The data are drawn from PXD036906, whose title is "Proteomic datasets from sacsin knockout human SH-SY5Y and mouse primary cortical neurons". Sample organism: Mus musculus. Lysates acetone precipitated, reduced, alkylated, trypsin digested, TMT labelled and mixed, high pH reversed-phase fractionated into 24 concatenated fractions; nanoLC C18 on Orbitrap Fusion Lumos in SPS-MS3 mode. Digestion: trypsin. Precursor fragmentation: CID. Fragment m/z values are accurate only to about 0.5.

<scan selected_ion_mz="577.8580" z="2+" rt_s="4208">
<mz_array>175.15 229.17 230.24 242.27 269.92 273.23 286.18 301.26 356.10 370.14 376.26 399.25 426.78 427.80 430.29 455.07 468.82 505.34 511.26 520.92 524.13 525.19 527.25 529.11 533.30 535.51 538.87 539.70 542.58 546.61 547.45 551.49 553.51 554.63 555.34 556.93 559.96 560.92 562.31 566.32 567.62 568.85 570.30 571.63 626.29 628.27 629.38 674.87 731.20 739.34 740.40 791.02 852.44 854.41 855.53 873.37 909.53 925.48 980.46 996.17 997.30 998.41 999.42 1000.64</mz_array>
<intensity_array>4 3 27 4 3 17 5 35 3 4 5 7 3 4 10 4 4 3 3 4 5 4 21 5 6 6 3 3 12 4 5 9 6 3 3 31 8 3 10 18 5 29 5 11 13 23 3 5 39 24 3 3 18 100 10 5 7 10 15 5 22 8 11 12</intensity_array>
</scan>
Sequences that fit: {"[TMT6plex]-APEVILGAR": 0.99}
Modifications: a TMT 6/10/11-plex tag on the N-terminus | Share of listed intensity explained: 48% | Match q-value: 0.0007 | Taxon: Mus musculus | Neutral mass: 1153.701 Da
Marked peaks: 175.15 (y1), 273.23 (a1), 301.26 (b1), 370.14 (a2), 399.25 (y4-NH3), 427.80 (y8^2), 511.26 (y5-H2O), 527.25 (b3), 568.85 (p-H2O^2), 626.29 (b4), 628.27 (y6), 629.38 (y6+i), 739.34 (b5), 852.44 (b6), 854.41 (y8), 855.53 (y8+i), 909.53 (b7), 980.46 (b8)